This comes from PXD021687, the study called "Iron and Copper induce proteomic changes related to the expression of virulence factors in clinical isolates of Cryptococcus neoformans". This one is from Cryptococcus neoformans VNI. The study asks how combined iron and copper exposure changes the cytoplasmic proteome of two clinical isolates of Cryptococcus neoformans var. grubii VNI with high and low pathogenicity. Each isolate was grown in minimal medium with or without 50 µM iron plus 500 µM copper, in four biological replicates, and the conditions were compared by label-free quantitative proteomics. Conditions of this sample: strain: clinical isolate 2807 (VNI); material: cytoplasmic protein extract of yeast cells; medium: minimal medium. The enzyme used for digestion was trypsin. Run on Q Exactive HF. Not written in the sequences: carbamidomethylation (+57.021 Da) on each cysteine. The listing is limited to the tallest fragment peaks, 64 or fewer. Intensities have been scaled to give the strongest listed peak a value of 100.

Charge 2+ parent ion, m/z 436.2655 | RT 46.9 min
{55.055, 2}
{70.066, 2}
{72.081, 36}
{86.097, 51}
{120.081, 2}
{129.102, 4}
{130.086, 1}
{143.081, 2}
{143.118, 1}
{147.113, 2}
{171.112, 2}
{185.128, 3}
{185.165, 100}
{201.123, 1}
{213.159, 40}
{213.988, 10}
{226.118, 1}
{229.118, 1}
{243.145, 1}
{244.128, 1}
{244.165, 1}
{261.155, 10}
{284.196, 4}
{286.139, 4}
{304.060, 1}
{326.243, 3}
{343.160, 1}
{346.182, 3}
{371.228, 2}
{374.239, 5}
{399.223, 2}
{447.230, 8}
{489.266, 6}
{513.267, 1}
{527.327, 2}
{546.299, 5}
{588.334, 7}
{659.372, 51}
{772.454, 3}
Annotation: 147.113 is y1 +K, 261.155 is y2 +N, 374.239 is y3 +I, 489.266 is y4 +D, 588.334 is y5 +V, 659.372 is y6 +A, 772.454 is y7 +I, 213.159 is b2 +VI, 284.196 is b3 +A, 129.102 is y1-H2O, 130.086 is y1-NH3, 243.145 is y2-H2O, 244.128 is y2-NH3, 185.165 is a2, 143.118 is internal AV-CO, 171.112 is internal AV, 185.128 is internal IA, 201.123 is internal DI-CO, 229.118 is internal DI, 286.139 is internal AVD, 343.160 is internal DIN, 399.223 is internal IAVD, 72.081 is imm V, 86.097 is imm L/I
Best candidate: VIAVDINK
Probability: 99%
Modified residues: none
Chemical formula: C39H70N10O12
Calculated mass: 870.5175 Da
Explained intensity: 89%
Cleavages seen: 7 of 7
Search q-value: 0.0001
From protein: Chlorophyll synthesis pathway protein BchC (CNAG_00115, J9VFX5)
Organism: Cryptococcus neoformans
Stretches of unproven order: none